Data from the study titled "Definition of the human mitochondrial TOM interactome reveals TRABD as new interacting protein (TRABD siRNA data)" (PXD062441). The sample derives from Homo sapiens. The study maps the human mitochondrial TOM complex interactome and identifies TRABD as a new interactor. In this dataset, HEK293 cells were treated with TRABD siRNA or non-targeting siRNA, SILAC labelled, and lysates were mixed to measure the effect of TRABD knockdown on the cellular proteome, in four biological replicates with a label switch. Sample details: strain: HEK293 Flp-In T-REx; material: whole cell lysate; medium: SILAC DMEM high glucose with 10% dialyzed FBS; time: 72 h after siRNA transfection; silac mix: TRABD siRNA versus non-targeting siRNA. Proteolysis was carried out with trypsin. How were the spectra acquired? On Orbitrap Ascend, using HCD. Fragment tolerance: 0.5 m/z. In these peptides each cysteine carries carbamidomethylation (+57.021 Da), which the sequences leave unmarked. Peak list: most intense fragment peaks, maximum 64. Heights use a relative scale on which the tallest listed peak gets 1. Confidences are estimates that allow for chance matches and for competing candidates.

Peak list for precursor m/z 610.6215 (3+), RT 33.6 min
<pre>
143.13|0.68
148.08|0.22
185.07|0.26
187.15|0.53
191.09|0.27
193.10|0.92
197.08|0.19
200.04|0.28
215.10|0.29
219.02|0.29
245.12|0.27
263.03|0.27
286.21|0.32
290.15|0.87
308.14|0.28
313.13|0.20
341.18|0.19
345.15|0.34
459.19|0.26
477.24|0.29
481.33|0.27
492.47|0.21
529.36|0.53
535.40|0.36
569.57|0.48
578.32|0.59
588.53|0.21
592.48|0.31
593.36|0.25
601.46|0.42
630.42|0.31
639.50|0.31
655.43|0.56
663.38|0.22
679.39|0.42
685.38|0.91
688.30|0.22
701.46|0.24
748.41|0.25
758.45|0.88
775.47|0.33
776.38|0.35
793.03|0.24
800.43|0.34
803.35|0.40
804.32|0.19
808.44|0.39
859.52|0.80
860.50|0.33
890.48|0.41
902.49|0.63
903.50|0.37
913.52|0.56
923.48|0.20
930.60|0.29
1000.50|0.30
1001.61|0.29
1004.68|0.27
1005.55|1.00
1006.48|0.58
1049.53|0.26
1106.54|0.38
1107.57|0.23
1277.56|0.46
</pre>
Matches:
  SGTLGHPGSLDETTYER(+10.01) [99%]
Modifications: a heavy SILAC label on R17
Elemental formula: C70[13C]6H118N18[15N]4O30
Share of listed intensity explained: 17%
Cleavages seen: 8 of 16
Protein: Frataxin, mitochondrial (FXN, Q16595)
Protein positions: 81-97
Taxon: Homo sapiens
Observed mass: 1828.843 Da
Residues whose order the peaks leave open: S1-T3, L4-H6, P7-L10, Y15-E16
Ion assignments: 185.07 [y1 +R(+10.01)], 477.24 [y3 +YE], 578.32 [y4 +T], 679.39 [y5 +T], 808.44 [y6 +E], 923.48 [y7 +D], 1277.56 [y11], 639.50 [y11²⁺], 793.03 [y14²⁺ +LGH], 529.36 [y14³⁺], 459.19 [y3-H2O], 341.18 [b4-H2O]